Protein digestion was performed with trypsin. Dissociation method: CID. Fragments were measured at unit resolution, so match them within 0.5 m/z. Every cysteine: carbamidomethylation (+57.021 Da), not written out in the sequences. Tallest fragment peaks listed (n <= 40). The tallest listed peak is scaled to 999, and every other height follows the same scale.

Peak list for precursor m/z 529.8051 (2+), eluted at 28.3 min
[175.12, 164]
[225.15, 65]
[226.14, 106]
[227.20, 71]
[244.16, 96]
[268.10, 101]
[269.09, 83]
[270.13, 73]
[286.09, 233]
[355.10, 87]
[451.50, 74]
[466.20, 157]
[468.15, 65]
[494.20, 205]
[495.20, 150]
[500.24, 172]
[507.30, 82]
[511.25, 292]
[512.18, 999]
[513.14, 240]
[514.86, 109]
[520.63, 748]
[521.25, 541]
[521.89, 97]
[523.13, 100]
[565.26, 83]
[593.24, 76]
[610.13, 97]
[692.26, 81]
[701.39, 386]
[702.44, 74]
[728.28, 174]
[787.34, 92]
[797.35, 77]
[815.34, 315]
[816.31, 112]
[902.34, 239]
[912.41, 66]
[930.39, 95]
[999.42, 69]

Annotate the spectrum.
y2	244.16
y4	494.20
y5	593.24
y6	692.26
y8	902.34
y8++	451.50
b4	466.20
b5	565.26
b6	728.28
b7	815.34
b8	912.41
b7-H2O	797.35
a2 or y2-H2O	226.14
y7-H2O or a7	787.34
p-H2O++	520.63
b7 isotope	816.31

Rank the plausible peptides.
RPLVVM(diox)SPK, probability 90%

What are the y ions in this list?
y2, y4, y5, y6 and y8.

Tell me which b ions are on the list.
b4, b5, b6, b7 and b8.